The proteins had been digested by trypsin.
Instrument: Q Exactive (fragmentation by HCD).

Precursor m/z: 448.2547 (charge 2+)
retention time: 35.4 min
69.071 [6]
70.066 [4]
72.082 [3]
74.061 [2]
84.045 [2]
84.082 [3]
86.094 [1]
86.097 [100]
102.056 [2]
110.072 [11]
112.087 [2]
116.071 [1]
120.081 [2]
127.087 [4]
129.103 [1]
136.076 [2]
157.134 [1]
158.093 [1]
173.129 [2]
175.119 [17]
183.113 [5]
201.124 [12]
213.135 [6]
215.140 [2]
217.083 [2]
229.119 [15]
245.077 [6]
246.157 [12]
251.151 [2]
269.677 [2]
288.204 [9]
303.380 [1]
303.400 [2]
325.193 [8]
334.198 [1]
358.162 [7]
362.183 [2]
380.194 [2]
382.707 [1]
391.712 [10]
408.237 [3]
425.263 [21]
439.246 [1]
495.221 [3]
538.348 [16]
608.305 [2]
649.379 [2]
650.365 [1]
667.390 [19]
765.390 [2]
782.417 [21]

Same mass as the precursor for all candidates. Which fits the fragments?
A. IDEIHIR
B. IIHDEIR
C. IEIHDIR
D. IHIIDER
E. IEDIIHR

It's A: IDEIHIR. b and y ions matched to peaks: 12 for A, 5 for B, 5 for C, 4 for D and 7 for E.

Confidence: very strong
Assigned peaks:
175.119  y1
288.204  y2
425.263  y3
538.348  y4
269.677  y4 2+
667.390  y5
334.198  y5 2+
782.417  y6
391.712  y6 2+
229.119  b2
358.162  b3
608.305  b5
158.093  y1-NH3
408.237  y3-NH3
649.379  y5-H2O
650.365  y5-NH3
325.193  y5-H2O 2+
765.390  y6-NH3
382.707  y6-H2O 2+
201.124  a2
439.246  prec-H2O 2+
217.083  internal-DE-CO
245.077  internal-DE
251.151  internal-IH
362.183  internal-EIH-H2O
380.194  internal-EIH
495.221  internal-DEIH
84.045  immonium E-H2O
86.097  immonium L/I
102.056  immonium E
110.072  immonium H
112.087  immonium R-NH3